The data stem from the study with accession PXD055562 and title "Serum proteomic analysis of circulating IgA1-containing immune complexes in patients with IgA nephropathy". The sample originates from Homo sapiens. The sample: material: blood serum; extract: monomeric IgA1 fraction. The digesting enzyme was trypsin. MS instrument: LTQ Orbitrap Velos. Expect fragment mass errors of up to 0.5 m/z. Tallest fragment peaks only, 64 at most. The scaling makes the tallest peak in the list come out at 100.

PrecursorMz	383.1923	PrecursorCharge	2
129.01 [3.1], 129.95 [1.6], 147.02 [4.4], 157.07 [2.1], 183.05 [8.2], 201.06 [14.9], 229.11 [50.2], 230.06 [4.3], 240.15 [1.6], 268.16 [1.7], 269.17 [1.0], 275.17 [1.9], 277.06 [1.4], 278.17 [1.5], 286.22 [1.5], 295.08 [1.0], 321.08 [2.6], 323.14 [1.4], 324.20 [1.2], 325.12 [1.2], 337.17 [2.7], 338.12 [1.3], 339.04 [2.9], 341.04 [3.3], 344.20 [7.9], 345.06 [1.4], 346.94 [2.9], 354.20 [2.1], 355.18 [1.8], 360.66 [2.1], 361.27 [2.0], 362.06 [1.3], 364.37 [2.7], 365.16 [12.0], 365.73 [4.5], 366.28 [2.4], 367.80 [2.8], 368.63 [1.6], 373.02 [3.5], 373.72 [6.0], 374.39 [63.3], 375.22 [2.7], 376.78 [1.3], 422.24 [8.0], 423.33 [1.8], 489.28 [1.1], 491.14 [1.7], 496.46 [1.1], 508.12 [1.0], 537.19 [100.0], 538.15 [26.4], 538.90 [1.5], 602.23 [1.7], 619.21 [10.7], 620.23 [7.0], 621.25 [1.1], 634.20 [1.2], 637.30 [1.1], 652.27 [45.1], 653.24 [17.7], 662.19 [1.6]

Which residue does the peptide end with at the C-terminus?
Leucine or isoleucine, L/I.

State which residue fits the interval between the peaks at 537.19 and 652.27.
Gap 115.08: aspartate (D), residue mass 115.03.

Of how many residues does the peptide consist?
Its length is 7 residues.

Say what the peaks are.
537.19: y5
652.27: y6
229.11: b2
201.06: a2
374.39: parent-H2O++
538.15: y5 isotope
653.24: y6 isotope

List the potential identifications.
* IDGGQYI	very likely

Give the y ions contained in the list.
y5 and y6.

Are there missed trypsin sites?
No site was missed.

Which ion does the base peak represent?
mz=537.19; ion=y5; description=the last 5 residues (GGQYI), charge 1+